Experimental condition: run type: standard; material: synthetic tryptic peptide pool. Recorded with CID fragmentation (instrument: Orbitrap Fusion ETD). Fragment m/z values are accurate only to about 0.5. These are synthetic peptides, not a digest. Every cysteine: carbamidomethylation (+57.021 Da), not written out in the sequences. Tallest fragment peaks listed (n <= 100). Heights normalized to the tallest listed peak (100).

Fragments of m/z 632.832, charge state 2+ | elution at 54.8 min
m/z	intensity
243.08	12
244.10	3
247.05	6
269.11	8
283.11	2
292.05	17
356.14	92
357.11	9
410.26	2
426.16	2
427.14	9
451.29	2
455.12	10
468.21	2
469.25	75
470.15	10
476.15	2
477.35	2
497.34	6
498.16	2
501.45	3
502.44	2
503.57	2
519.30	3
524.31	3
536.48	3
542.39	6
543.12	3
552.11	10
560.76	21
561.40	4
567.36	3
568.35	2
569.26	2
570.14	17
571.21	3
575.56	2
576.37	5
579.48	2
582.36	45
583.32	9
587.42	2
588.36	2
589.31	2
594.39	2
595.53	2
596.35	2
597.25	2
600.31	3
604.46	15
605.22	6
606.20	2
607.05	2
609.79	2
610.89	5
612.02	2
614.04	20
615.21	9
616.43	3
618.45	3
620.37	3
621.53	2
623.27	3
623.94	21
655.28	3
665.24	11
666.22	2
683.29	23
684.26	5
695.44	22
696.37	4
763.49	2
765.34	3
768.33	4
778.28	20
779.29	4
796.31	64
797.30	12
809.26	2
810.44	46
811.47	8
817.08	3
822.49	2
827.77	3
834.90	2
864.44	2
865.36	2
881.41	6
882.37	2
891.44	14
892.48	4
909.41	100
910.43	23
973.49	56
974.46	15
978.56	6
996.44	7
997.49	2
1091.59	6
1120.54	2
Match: SGFYDLLISIH
Estimated confidence: 99%
PTMs: none | Calculated monoisotopic mass: 1263.6499 Da | Backbone bonds with an ion: 8 of 10 | Neutral mass: 1263.649 Da
Peaks accounted for: 269.11 y2; 356.14 y3; 469.25 y4; 582.36 y5; 695.44 y6; 810.44 y7; 973.49 y8; 1120.54 y9; 560.76 y9++; 292.05 b3; 455.12 b4; 570.14 b5; 683.29 b6; 796.31 b7; 909.41 b8; 996.44 b9; 451.29 y4-H2O; 552.11 b5-H2O; 665.24 b6-H2O; 778.28 b7-H2O; 891.44 b8-H2O; 1091.59 b10-H2O; 427.14 a4; 655.28 a6; 768.33 a7; 881.41 a8; 623.94 prec-H2O++; 357.11 y3 isotope; 470.15 y4 isotope; 571.21 b5 isotope; 583.32 y5 isotope; 666.22 b6-H2O isotope; 684.26 b6 isotope; 696.37 y6 isotope; 779.29 b7-H2O isotope; 797.30 b7 isotope; 811.47 y7 isotope; 892.48 b8-H2O isotope; 910.43 b8 isotope; 974.46 y8 isotope; 997.49 b9 isotope